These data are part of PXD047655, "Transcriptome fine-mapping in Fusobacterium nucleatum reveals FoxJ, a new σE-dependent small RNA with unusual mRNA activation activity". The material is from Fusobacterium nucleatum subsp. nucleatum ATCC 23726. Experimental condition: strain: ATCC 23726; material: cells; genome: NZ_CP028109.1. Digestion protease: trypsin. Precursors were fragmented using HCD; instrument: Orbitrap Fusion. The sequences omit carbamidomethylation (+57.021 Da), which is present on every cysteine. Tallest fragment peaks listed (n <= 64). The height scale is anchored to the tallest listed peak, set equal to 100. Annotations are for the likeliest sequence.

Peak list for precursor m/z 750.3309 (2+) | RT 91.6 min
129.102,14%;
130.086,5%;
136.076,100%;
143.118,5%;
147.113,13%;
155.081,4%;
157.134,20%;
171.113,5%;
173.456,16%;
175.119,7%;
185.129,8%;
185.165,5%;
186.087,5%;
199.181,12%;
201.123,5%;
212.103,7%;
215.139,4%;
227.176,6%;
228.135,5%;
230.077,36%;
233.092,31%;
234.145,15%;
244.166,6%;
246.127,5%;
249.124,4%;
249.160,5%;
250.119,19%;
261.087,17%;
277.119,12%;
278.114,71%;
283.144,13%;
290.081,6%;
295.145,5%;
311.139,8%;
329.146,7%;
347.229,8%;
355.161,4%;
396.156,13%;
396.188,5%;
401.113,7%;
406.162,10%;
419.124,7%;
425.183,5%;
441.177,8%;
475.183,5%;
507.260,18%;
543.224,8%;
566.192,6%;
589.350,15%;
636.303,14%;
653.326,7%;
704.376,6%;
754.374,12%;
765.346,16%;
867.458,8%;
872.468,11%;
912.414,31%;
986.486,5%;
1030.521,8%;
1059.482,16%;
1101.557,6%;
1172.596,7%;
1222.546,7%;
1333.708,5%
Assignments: 147.113: y1, 234.145: y2, 347.229: y3, 507.260: y4, 636.303: y5, 765.346: y6, 912.414: y7, 1059.482: y8, 1222.546: y9, 278.114: b2, 441.177: b3, 129.102: y1-H2O, 130.086: y1-NH3, 261.087: b2-NH3, 250.119: a2, 201.123: internal IS, 249.124: internal FE-CO, 277.119: internal FE, 283.144: internal YF-CO, 290.081: internal EC, 295.145: internal FF, 311.139: internal YF, 401.113: internal EEC-H2O, 406.162: internal FEE, 419.124: internal EEC, 425.183: internal NYF, 566.192: internal FEEC, 136.076: Imm-Y
Assignment: YNYFFEECISK
Reliability: high, 99%
Close rivals: none
Monoisotopic mass: 1498.6439 Da | Intensity explained: 59% | Bonds covered: 9 of 10 | Measured neutral mass: 1498.647 Da